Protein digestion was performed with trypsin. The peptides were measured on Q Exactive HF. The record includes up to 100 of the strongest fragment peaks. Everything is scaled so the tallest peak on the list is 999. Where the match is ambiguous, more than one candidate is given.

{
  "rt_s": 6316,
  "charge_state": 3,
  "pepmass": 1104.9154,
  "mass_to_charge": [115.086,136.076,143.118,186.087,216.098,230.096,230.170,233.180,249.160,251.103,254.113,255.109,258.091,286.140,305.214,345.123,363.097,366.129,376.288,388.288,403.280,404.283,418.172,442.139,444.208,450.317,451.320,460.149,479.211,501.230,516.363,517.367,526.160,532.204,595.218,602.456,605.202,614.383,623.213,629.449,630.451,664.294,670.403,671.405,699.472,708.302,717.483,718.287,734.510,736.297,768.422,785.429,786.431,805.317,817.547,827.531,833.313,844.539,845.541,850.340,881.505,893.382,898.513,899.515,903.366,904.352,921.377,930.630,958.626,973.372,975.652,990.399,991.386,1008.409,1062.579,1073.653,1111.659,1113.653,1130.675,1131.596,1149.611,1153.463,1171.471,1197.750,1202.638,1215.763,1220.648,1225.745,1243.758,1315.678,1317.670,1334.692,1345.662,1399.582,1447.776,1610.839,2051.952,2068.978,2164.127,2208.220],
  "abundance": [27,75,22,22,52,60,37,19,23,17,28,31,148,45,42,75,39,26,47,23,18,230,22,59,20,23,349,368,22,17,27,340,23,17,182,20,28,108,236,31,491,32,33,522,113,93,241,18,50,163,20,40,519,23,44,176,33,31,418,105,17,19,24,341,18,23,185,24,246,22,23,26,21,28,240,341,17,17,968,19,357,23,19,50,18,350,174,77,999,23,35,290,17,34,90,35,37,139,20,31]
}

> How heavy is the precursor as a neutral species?
Neutral mass = 3 × (m/z − 1.00728) = 3311.724 Da.

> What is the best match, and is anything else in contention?
- [TMTpro]-VILSQLDGIPC[Carbamidomethyl]SDYINASYIDGYK[TMTpro], near certain

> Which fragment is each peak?
451.320 is y1 | 614.383 is y2 | 671.405 is y3 | 786.431 is y4 | 899.515 is y5 | 1062.579 is y6 | 1149.611 is y7 | 1220.648 is y8 | 1334.692 is y9 | 1447.776 is y10 | 1610.839 is y11 | 404.283 is b1 | 517.367 is b2 | 630.451 is b3 | 717.483 is b4 | 845.541 is b5 | 958.626 is b6 | 1073.653 is b7 | 1130.675 is b8 | 1243.758 is b9 | 2164.127 is b17 | 768.422 is y4-H2O | 881.505 is y5-H2O | 1131.596 is y7-H2O | 1202.638 is y8-H2O | 1317.670 is y9-NH3 | 699.472 is b4-H2O | 827.531 is b5-H2O | 1113.653 is b8-NH3 | 1225.745 is b9-H2O | 376.288 is a1 | 602.456 is a3 | 817.547 is a5 | 930.630 is a6 | 1215.763 is a9 | 186.087 is NA internal | 216.098 is SQ internal | 230.096 is PC[Carbamidomethyl]-CO internal | 251.103 is SY internal | 258.091 is PC[Carbamidomethyl] internal | 286.140 is LDG internal | 345.123 is PC[Carbamidomethyl]S internal | 363.097 is C[Carbamidomethyl]SD internal | 366.129 is SDY internal | 444.208 is SQLD internal | 460.149 is PC[Carbamidomethyl]SD internal | 479.211 is SDYI internal | 526.160 is C[Carbamidomethyl]SDY internal | 623.213 is PC[Carbamidomethyl]SDY internal | 736.297 is PC[Carbamidomethyl]SDYI internal | 136.076 is immonium Y | 305.214 is intact tag

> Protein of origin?
Receptor-type tyrosine-protein phosphatase epsilon (Ptpre, B2GV87), residues 175 to 198.

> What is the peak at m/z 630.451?
What appears at m/z 630.451 is b3, namely the first 3 residues (VIL), charge 1+.

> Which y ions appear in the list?
y1, y2, y3, y4, y5, y6, y7, y8, y9, y10 and y11.

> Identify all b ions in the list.
b1, b2, b3, b4, b5, b6, b7, b8, b9 and b17.